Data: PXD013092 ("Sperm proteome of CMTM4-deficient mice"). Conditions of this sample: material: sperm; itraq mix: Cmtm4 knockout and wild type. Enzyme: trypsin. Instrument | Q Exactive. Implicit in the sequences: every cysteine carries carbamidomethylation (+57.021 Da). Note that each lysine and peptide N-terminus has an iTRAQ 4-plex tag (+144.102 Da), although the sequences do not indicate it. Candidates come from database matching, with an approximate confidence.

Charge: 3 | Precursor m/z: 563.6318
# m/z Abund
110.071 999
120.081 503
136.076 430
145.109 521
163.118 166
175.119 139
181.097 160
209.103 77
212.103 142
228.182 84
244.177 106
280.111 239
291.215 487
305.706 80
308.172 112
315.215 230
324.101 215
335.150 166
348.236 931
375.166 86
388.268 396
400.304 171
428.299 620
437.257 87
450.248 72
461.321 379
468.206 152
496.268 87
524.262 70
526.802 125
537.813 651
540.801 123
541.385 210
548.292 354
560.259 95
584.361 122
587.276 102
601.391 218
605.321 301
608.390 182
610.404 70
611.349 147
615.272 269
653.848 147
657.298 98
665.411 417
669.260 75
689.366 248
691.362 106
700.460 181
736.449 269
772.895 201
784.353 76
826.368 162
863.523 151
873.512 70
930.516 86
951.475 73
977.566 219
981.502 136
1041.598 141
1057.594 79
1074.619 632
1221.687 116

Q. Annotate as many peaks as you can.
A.
y1 +K: 291.22
y2 +P: 388.27
y4 +GR: 601.39
y5 +V: 700.46
y6 +Y: 863.52
y7 +N: 977.57
y8 +P: 1074.62
y8(2+): 537.81
y9 +F: 1221.69
y9(2+): 611.35
y10(2+) +C: 691.36
b1 +Y: 308.17
b2 +C: 468.21
b3 +F: 615.27
b5 +PN: 826.37
y4-NH3: 584.36
y8-NH3: 1057.59
a3: 587.28
internal PNY: 375.17
imm F: 120.08
imm Y: 136.08
whole tag: 145.11

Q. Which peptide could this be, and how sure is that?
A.
* YCFPNYVGRPK, near certain

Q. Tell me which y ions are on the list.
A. y1, y2, y4, y5, y6, y7, y8, y9 and y10.

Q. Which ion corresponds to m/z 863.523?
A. The identity of the m/z 863.523 peak is y6: the last 6 residues (YVGRPK), charge 1+.

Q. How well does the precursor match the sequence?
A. Referenced to the computed m/z of 563.6322, the error is -0.7 ppm.